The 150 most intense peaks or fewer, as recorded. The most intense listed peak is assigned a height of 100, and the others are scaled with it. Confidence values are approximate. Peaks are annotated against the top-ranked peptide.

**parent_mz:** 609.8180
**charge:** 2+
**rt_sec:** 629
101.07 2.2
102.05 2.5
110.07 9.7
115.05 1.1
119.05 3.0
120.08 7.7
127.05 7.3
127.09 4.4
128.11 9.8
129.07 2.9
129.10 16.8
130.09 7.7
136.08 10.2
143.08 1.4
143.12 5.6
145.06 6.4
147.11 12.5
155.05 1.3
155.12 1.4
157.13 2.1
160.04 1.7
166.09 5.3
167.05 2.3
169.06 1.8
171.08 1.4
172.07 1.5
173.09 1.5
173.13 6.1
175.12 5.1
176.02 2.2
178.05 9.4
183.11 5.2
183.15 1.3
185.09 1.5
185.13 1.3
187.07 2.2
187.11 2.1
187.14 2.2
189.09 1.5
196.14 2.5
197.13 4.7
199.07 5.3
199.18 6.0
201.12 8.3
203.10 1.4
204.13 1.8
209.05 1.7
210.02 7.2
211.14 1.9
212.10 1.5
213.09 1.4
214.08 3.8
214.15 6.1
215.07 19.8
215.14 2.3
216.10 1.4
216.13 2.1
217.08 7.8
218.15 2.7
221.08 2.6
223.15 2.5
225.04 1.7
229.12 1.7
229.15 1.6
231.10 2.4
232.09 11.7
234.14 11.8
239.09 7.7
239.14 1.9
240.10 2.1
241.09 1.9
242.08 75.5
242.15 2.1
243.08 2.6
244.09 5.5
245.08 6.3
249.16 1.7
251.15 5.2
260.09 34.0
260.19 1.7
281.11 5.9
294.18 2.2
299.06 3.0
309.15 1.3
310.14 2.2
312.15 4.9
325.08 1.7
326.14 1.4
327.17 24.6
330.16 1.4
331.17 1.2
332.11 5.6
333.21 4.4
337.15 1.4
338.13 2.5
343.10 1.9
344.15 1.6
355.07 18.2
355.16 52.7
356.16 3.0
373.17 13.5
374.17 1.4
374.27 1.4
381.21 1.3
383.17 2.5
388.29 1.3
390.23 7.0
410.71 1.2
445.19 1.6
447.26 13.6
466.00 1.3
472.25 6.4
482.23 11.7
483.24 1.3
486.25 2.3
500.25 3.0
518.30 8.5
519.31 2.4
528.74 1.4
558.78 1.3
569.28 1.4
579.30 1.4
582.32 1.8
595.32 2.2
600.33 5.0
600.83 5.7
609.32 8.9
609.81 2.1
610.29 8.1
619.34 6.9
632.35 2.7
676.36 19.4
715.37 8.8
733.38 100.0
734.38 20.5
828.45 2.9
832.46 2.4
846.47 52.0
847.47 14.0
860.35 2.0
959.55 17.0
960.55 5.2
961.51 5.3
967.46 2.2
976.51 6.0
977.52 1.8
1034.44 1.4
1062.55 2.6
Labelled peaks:
147.11	y1
234.14	y2
333.21	y3
390.23	y4
447.26	y5
518.30	y6
619.34	y7
676.36	y8
733.38	y9
846.47	y10
959.55	y11
260.09	b2
373.17	b3
486.25	b4
129.10	y1-H2O
130.09	y1-NH3
216.13	y2-H2O
330.16	y8-NH3²⁺
715.37	y9-H2O
828.45	y10-H2O
242.08	b2-H2O
355.16	b3-H2O
145.06	a1
232.09	a2
101.07	int AG-CO
115.05	int GG
129.07	int AG
173.09	int TA
173.13	int SL-CO
183.11	int SL-H2O
187.11	int VS
201.12	int SL
216.10	int GGT
243.08	b2-H2O+i
356.16	b3-H2O+i
374.17	b3+i
734.38	y9+i
847.47	y10+i
960.55	y11+i
Best candidate: (cam)-DSLIGGTAGGVSK (45%); D(cam)SLIGGTAGGVSK (25%)

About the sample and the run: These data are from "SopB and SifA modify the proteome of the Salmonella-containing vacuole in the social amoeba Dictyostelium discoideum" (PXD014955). Species in the dataset: Dictyostelium discoideum and Salmonella enterica subsp. enterica serovar Typhimurium str. 14028S. Conditions of this sample: fraction: gel slice 2. Digestion of the proteins employed trypsin. Peptides were fragmented with HCD and the spectra were recorded on Q Exactive.